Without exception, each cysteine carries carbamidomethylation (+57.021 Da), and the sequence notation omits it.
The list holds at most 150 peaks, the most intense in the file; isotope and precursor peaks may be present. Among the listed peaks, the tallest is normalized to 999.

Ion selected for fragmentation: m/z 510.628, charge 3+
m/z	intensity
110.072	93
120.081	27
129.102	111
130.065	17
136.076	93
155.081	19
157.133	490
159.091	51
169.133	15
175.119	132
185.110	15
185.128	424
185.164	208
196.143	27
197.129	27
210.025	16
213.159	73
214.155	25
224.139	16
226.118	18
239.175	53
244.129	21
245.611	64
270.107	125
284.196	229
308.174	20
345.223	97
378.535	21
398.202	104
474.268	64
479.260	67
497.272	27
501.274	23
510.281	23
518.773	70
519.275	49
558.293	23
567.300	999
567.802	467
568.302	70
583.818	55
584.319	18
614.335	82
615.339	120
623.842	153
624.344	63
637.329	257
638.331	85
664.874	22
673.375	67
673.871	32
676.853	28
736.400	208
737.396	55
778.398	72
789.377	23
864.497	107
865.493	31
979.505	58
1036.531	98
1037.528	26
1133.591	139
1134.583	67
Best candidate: ALVLPGDKVYEGIR (very strong, 99%)
Mods: none
Matched intensity: 79%
Bond coverage: 10 of 13
Source protein: Pyruvate dehydrogenase E1 component (aceE, A0A9R0NTZ8)
Precursor neutral mass: 1528.862 Da
Residues whose order the peaks leave open: A1-L2, G6-D7, G12-I13
Fragment annotation:
- 136.076: immonium Y
- 155.081: internal PG
- 157.133: a2
- 175.119: y1
- 185.128: b2
- 185.164: internal LV-CO
- 213.159: internal LV
- 244.129: internal DK
- 270.107: internal PGD
- 284.196: b3
- 345.223: y3
- 398.202: internal PGDK
- 474.268: y4
- 497.272: internal PGDKV
- 518.773: y9 2+
- 519.275: y9 2+ isotope
- 558.293: y10-H2O 2+
- 567.300: y10 2+
- 567.802: y10 2+ isotope
- 568.302: y10 2+ 2nd isotope
- 623.842: y11 2+
- 624.344: y11 2+ isotope
- 637.329: y5
- 638.331: y5 isotope
- 673.375: y12 2+
- 673.871: y12 2+ isotope
- 736.400: y6
- 864.497: y7
- 865.493: y7 isotope
- 1036.531: y9
- 1037.528: y9 isotope
- 1133.591: y10

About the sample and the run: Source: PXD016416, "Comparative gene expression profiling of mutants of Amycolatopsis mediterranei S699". Species of origin: Amycolatopsis mediterranei S699. Sample conditions: material: cells. Digestion enzyme: trypsin. Source instrument: Q Exactive.